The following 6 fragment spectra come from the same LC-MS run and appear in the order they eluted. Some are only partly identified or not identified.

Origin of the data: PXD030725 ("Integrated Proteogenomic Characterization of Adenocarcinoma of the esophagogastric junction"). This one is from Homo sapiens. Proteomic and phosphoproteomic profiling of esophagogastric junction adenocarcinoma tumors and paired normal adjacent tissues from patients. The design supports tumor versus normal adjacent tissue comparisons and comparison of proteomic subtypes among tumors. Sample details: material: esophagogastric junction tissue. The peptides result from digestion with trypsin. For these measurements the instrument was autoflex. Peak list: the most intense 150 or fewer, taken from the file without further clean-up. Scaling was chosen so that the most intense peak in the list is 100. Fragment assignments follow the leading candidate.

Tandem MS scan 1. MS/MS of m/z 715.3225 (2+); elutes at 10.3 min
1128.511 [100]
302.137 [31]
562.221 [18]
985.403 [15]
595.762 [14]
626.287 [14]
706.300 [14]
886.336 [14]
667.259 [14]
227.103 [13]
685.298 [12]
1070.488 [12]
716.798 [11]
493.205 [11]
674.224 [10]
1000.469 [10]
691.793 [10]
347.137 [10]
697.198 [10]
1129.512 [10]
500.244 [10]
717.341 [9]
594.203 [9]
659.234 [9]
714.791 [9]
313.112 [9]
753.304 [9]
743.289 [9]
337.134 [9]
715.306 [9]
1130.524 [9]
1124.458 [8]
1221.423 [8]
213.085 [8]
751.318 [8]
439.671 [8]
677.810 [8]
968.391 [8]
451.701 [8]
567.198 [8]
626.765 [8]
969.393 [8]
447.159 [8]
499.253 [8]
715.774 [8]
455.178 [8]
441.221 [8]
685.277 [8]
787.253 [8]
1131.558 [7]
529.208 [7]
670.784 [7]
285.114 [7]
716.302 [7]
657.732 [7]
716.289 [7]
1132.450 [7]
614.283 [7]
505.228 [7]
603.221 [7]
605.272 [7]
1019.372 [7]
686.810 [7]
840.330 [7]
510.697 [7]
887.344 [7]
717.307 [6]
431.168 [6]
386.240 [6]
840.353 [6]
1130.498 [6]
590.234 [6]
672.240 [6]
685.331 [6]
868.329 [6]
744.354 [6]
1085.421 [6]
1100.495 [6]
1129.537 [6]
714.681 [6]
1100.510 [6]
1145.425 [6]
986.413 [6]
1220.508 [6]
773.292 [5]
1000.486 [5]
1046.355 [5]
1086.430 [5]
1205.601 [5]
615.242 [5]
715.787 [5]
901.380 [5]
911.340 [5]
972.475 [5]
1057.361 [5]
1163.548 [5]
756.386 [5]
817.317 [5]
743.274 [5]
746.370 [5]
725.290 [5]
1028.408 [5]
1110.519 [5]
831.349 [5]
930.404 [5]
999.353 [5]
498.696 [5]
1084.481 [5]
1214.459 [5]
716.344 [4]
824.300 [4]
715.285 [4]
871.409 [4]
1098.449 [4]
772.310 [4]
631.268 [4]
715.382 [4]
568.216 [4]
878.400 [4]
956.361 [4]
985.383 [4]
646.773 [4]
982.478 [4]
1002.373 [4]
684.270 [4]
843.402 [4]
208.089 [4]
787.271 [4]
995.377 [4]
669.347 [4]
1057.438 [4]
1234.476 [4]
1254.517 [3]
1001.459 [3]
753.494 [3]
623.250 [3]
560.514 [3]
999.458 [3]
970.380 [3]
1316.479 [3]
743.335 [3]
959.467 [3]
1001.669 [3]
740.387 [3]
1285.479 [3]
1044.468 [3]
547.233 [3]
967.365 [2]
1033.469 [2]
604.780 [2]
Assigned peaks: 302.137 is y3 | 386.240 is b4 | 669.347 is b7 | 756.386 is b8 | 871.409 is b9 | 999.458 is b10 | 500.244 is b10 2+ | 1128.511 is b11 | 677.810 is b13 2+ | 743.289 is y7-H2O | 1110.519 is b11-H2O | 604.780 is b12-NH3 2+ | 1129.512 is b11 13C | 1130.524 is b11 13C2
Peptide call: TGVKPDASDQEPEG [0.75]

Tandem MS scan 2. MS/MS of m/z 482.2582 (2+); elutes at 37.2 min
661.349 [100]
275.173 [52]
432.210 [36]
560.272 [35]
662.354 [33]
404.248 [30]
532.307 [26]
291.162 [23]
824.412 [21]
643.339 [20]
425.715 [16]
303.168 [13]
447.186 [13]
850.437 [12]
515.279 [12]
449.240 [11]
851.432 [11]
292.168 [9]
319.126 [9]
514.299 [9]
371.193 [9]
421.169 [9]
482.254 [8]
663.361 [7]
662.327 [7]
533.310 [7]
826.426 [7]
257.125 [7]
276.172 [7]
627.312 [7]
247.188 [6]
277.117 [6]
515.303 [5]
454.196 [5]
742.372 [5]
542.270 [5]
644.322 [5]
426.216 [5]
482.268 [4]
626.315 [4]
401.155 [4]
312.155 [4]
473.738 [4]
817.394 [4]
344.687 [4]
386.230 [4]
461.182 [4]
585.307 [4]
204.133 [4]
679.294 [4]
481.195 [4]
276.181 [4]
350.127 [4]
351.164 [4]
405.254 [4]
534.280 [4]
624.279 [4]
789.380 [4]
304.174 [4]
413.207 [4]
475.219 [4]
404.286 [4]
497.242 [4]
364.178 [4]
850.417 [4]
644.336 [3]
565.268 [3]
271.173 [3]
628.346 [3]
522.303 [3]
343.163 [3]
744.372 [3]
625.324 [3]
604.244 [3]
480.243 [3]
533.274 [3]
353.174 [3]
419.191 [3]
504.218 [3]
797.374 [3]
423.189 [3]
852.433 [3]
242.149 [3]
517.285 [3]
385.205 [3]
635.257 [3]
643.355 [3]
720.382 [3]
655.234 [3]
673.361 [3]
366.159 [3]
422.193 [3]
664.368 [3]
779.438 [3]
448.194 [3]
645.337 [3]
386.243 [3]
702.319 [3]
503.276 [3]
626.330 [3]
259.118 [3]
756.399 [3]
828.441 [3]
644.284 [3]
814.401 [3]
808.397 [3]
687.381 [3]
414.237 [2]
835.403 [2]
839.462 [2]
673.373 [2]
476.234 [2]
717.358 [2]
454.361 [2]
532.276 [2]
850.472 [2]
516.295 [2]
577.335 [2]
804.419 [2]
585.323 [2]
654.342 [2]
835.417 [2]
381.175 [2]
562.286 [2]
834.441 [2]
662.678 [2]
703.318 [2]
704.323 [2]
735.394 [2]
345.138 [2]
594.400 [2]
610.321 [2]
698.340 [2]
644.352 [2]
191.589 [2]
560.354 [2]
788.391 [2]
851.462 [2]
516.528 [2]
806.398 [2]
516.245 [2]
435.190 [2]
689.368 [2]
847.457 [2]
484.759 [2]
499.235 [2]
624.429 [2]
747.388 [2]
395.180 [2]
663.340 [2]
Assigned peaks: 204.133 is y2 | 291.162 is y3 | 404.248 is y4 | 532.307 is y5 | 661.349 is y6 | 824.412 is y7 | 303.168 is b2 | 432.210 is b3 | 560.272 is b4 | 673.361 is b5 | 817.394 is b7 | 386.243 is y4-H2O | 514.299 is y5-H2O | 515.279 is y5-NH3 | 643.339 is y6-H2O | 644.322 is y6-NH3 | 806.398 is y7-H2O | 742.372 is b6-H2O | 275.173 is a2 | 532.276 is a4 | 473.738 is prec-NH3 2+ | 242.149 is int. QL | 371.193 is int. EQL | 421.169 is int. YEQ | 292.168 is y3 13C | 304.174 is b2 13C | 405.254 is y4 13C | 515.303 is y5-H2O 13C | 533.310 is y5 13C | 662.354 is y6 13C | 663.361 is y6 13C2 | 664.368 is y6 13C3
Peptide call: [Delta:H(2)C(2)]-LYEQLSGK [0.90]

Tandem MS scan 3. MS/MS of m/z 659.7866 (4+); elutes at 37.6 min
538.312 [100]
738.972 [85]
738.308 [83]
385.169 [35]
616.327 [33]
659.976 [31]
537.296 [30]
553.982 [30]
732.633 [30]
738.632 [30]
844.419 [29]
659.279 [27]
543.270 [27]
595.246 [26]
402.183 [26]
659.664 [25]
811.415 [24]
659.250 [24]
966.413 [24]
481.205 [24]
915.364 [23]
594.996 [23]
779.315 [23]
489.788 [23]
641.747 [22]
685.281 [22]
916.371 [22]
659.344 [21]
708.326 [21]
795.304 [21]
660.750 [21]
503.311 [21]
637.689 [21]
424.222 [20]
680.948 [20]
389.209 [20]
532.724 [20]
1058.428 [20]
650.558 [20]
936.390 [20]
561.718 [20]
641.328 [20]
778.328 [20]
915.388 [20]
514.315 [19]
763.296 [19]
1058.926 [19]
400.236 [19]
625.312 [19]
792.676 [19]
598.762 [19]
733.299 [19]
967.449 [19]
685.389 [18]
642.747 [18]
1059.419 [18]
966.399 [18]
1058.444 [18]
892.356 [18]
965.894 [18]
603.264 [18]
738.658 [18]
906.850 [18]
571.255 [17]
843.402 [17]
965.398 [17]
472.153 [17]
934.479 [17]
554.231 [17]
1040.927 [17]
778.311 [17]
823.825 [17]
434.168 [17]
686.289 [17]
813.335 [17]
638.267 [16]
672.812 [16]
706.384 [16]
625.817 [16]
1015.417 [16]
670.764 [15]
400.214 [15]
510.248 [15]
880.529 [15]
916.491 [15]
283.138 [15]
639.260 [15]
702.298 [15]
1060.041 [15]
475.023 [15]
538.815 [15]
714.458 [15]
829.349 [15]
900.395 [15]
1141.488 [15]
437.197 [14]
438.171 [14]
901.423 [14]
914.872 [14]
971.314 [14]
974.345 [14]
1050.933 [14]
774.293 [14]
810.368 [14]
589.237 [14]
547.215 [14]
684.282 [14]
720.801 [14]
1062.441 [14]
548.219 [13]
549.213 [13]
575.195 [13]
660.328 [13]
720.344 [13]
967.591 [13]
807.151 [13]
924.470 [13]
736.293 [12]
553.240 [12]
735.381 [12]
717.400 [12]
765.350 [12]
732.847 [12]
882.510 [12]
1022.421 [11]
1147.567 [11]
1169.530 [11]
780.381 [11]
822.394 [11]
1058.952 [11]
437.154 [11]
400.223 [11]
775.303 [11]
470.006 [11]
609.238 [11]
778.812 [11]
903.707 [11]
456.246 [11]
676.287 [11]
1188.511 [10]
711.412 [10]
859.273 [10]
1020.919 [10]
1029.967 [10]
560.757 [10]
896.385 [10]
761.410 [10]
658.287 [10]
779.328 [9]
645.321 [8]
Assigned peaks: 901.423 is y7 | 685.281 is y11 2+ | 720.801 is y12 2+ | 778.328 is y13 2+ | 914.872 is y15 2+ | 965.398 is y16 2+ | 1058.428 is y18 2+ | 738.308 is y19 3+ | 553.982 is y19 4+ | 1188.511 is y20 2+ | 792.676 is y20 3+ | 424.222 is b3 | 547.215 is y4-NH3 | 684.282 is y5-NH3 | 676.287 is y11-H2O 2+ | 813.335 is y14-NH3 2+ | 1020.919 is y17-H2O 2+ | 554.231 is y19 4+ 13C | 965.894 is y16 2+ 13C | 966.399 is y16 2+ 13C2 | 1058.926 is y18 2+ 13C | 1059.419 is y18 2+ 13C2
Peptide call: LFYPGETWSDAGNHC[Carbamidomethyl]VTHQC[Carbamidomethyl]EK [0.75]

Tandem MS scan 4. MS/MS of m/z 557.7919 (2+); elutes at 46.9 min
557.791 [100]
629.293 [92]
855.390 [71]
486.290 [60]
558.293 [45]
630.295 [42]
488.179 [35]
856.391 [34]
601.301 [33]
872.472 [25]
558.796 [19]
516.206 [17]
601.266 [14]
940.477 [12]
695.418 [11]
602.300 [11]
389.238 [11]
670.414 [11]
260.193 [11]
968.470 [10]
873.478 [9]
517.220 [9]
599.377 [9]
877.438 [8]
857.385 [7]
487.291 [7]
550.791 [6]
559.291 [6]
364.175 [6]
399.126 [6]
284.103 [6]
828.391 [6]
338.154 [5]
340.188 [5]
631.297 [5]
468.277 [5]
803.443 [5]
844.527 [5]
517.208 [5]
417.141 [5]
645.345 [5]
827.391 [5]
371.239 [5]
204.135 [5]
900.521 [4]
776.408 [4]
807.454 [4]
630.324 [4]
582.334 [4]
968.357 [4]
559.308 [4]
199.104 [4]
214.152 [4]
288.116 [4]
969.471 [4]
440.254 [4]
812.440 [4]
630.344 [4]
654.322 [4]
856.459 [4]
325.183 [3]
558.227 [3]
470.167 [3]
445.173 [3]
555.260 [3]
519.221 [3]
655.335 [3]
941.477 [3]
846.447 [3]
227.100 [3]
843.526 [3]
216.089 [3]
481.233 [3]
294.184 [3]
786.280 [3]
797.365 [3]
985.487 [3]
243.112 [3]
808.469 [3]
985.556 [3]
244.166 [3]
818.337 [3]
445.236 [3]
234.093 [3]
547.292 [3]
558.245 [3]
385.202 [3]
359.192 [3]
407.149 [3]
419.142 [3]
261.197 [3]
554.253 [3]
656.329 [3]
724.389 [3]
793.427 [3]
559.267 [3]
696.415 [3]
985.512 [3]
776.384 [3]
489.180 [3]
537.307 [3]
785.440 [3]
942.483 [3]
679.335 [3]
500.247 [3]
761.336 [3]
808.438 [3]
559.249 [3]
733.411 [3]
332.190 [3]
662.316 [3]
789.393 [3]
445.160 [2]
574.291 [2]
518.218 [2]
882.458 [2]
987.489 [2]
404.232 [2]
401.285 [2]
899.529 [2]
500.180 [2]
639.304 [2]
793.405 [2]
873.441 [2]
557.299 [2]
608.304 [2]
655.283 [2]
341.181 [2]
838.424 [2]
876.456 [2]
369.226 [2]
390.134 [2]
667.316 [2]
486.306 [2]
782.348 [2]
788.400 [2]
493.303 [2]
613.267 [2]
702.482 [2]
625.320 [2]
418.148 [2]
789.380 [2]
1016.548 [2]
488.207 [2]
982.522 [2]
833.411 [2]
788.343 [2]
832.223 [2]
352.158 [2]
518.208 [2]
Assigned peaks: nothing assigned
Peptide call: no peptide assigned

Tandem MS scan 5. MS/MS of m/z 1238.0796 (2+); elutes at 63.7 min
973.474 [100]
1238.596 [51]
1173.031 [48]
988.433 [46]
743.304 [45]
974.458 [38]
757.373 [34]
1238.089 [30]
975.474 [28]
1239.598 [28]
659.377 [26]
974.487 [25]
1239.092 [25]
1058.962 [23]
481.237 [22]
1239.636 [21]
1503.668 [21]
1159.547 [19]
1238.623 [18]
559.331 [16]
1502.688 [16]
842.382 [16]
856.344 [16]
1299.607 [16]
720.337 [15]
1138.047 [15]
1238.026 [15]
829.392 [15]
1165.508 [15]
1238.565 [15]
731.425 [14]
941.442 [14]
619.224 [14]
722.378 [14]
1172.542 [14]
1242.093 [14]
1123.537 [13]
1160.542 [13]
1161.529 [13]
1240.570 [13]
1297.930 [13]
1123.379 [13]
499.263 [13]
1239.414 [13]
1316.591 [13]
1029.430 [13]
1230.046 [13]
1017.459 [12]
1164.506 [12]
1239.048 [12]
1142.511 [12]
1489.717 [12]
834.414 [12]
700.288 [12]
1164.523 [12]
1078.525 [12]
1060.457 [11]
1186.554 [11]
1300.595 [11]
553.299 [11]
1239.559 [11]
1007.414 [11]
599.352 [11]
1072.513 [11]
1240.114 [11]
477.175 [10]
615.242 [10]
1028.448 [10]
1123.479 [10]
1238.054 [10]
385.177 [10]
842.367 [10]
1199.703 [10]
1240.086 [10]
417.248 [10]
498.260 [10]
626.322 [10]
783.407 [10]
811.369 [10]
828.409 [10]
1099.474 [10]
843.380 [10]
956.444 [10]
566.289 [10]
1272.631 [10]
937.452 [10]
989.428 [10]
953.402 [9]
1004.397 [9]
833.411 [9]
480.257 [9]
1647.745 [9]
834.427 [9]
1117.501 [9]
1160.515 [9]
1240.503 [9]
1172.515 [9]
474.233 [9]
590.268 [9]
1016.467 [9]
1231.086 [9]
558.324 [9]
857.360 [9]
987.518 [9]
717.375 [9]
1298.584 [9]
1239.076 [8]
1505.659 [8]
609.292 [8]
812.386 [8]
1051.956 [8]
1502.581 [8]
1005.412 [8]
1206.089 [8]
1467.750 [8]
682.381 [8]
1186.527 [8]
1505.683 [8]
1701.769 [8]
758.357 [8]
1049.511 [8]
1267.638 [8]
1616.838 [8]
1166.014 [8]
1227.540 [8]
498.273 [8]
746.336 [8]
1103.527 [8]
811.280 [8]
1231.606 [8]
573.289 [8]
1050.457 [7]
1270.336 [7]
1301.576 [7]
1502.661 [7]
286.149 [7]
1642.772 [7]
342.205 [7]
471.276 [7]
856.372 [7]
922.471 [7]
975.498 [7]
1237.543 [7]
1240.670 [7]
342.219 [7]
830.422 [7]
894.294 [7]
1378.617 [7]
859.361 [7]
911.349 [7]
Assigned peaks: 558.324 is y5 | 659.377 is y6 | 973.474 is y9 | 1159.547 is y11 | 1272.631 is y12 | 1647.745 is y15 | 385.177 is b4 | 498.260 is b5 | 626.322 is b6 | 757.373 is b7 | 828.409 is b8 | 988.433 is b9 | 1316.591 is b12 | 1502.688 is b14 | 342.205 is y3-NH3 | 956.444 is y9-NH3 | 1142.511 is y11-NH3 | 1701.769 is y16-NH3 | 480.257 is b5-H2O | 481.237 is b5-NH3 | 609.292 is b6-NH3 | 811.369 is b8-NH3 | 1099.474 is b10-NH3 | 1298.584 is b12-H2O | 1299.607 is b12-NH3 | 286.149 is a3 | 989.428 is b9 13C | 1160.542 is y11 13C
Peptide call: ANQAIQMAC[Carbamidomethyl]QSLGEPGC[Carbamidomethyl]TQAQVL [0.99]

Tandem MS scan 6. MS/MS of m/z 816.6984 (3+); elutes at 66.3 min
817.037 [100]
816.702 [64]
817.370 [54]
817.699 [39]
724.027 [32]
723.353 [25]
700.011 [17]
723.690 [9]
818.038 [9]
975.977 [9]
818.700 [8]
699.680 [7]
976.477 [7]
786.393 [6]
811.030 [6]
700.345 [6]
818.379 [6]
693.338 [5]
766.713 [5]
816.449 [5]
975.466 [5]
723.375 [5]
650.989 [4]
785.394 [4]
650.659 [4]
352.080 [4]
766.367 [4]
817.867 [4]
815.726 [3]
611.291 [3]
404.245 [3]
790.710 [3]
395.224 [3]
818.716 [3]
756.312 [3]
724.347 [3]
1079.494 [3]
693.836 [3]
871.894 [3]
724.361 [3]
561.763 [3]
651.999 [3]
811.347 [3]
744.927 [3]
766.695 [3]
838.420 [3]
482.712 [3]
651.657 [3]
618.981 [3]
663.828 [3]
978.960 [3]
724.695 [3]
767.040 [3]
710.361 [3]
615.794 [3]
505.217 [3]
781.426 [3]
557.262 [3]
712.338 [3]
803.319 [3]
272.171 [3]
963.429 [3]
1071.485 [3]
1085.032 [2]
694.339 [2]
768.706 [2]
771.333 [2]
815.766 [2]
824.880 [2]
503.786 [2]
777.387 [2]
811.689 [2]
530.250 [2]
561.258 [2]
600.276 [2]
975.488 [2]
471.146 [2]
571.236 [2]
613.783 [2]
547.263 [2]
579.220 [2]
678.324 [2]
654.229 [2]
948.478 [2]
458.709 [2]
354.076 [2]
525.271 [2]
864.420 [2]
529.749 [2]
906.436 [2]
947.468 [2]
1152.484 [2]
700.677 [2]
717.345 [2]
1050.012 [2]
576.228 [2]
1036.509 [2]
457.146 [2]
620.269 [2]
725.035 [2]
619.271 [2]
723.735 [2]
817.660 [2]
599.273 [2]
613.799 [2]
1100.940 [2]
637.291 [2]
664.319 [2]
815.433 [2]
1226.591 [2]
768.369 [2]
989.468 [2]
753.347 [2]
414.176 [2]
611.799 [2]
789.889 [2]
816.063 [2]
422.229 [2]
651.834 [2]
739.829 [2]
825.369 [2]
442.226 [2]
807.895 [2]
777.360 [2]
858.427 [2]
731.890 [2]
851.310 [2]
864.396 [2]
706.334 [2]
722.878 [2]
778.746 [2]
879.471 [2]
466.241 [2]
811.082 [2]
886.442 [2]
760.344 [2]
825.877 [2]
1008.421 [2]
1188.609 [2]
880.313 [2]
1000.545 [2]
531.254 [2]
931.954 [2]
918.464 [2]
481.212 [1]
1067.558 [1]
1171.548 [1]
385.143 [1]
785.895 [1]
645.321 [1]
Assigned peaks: 678.324 is y5 | 777.387 is y6 | 864.420 is y7 | 529.749 is y9 2+ | 693.338 is y12 2+ | 785.394 is y14 2+ | 975.488 is y17 2+ | 699.680 is y18 3+ | 352.080 is b3 | 1071.485 is b19 2+ | 760.344 is y6-NH3 | 811.030 is prec-NH3 3+ | 816.702 is prec 3+ | 530.250 is y9 2+ 13C | 693.836 is y12 2+ 13C | 694.339 is y12 2+ 13C2 | 700.011 is y18 3+ 13C | 700.345 is y18 3+ 13C2 | 700.677 is y18 3+ 13C3 | 785.895 is y14 2+ 13C | 817.037 is prec 3+ 13C | 817.370 is prec 3+ 13C2 | 817.699 is prec 3+ 13C3
Peptide call: C[Trioxidation]EAFGWHAIIVDGHSVEELC[Carbamidomethyl]K [0.40]